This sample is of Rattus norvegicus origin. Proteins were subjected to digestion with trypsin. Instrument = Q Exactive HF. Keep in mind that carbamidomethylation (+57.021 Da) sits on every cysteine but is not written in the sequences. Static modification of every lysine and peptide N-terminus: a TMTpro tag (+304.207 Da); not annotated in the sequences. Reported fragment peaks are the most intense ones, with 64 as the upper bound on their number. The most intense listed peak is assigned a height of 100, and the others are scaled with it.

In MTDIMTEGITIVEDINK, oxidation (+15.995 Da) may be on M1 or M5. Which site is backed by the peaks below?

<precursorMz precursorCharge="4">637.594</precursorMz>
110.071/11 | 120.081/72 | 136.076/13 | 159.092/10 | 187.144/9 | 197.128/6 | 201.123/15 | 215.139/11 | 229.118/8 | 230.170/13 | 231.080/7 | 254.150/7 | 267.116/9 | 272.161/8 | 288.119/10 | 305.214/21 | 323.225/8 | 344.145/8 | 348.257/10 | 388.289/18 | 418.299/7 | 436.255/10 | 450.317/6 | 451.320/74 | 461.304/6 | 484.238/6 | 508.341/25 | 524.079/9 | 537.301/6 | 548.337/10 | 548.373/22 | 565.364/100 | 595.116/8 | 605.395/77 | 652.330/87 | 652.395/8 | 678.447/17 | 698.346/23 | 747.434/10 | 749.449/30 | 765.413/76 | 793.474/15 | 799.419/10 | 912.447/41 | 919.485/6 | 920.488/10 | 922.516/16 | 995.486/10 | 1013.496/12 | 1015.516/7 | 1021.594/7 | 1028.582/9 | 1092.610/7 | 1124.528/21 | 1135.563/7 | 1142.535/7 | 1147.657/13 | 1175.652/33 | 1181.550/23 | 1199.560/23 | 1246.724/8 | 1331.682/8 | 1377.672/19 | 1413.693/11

The signal assigned to b1 at 436.255, b3 at 652.330 and b4 at 765.413 is compatible with M5 and not with M1. The modification resides on M5; written in full, MTDIM(ox)TEGITIVEDINK.

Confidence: 99%
Explained peaks:
451.320 → y1
565.364 → y2
678.447 → y3
793.474 → y4
922.516 → y5
1021.594 → y6
436.255 → b1
537.301 → b2
652.330 → b3
765.413 → b4
912.447 → b5
1013.496 → b6
1142.535 → b7
1199.560 → b8
1413.693 → b10
548.337 → y2-NH3
995.486 → b6-H2O
1124.528 → b7-H2O
1135.563 → b8-CH4SO
1181.550 → b8-H2O
187.144 → internal-IT-CO
197.128 → internal-IT-H2O
201.123 → internal-DI-CO
215.139 → internal-IT
229.118 → internal-DI
254.150 → internal-GIT-H2O
272.161 → internal-GIT
288.119 → internal-TEG
344.145 → internal-VED
305.214 → whole tag